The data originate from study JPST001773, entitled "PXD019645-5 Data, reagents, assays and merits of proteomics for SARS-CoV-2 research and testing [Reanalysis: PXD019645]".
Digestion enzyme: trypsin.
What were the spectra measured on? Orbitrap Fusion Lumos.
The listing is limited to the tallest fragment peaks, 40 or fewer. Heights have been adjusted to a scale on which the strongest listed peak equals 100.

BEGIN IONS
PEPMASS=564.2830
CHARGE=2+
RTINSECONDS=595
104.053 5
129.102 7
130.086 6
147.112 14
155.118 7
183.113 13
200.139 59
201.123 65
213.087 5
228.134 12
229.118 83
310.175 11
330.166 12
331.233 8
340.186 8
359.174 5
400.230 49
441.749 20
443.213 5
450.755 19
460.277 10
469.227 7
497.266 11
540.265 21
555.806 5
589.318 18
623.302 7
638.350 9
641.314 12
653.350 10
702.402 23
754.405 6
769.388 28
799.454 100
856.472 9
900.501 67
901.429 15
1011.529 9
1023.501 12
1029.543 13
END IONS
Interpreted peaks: imm(M) (104.053), y1-H2O (129.102), y1-NH3 (130.086), y1 (147.112), a2 (200.139), b2 (228.134), y2 (310.175), b3 (359.174), y5 (638.350), y6 (769.388)
Candidate: NLMMNTLYK, probability 99%
PTMs: none; Molecular formula: C49H82N12O14S2; Calculated mass: 1126.5515 Da; Cleavages seen: 5 of 8; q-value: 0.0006; Observed mass: 1126.551 Da